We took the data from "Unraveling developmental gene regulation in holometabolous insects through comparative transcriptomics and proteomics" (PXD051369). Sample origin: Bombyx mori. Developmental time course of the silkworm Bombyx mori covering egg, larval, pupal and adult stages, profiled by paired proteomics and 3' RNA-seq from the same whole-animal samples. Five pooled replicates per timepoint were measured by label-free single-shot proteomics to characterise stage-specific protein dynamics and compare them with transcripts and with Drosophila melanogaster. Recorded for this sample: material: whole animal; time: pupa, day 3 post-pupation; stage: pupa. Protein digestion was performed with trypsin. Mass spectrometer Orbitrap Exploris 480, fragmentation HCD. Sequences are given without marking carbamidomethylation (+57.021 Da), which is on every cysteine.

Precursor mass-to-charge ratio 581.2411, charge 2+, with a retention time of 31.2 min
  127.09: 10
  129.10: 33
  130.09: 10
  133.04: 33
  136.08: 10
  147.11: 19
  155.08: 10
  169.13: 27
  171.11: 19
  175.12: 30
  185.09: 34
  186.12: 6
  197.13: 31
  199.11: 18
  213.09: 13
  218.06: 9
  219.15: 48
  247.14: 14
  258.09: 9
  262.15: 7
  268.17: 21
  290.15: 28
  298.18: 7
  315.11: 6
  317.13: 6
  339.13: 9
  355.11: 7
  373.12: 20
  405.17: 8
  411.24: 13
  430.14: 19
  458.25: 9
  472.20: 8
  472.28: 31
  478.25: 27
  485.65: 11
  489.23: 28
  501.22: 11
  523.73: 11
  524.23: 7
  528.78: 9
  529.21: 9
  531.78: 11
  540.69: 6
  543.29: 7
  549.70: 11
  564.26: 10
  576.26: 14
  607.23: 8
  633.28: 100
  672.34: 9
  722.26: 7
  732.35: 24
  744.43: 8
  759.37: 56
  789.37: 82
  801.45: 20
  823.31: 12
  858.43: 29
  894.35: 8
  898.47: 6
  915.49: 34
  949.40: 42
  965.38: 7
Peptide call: DPCGVGSPCGR
Confidence: 99%
Other contenders: -
PTMs: only the fixed ones; Elemental formula: C44H72N16O17S2; Matched intensity: 41%; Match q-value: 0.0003; Source protein: Dumpy (692894, A0A8R2QU45); Residues: 19143-19153; Species: Bombyx mori
Ions assigned: 133.04 (imm C(cam)); 175.12 (y1); 185.09 (a2); 213.09 (b2); 315.11 (internal PCG); 317.13 (internal CGV); 355.11 (b3-H2O); 373.12 (b3); 430.14 (b4); 472.20 (y4-NH3); 489.23 (y4); 501.22 (a5); 523.73 (y10++); 529.21 (b5); 576.26 (y5); 633.28 (y6); 732.35 (y7); 789.37 (y8); 949.40 (y9)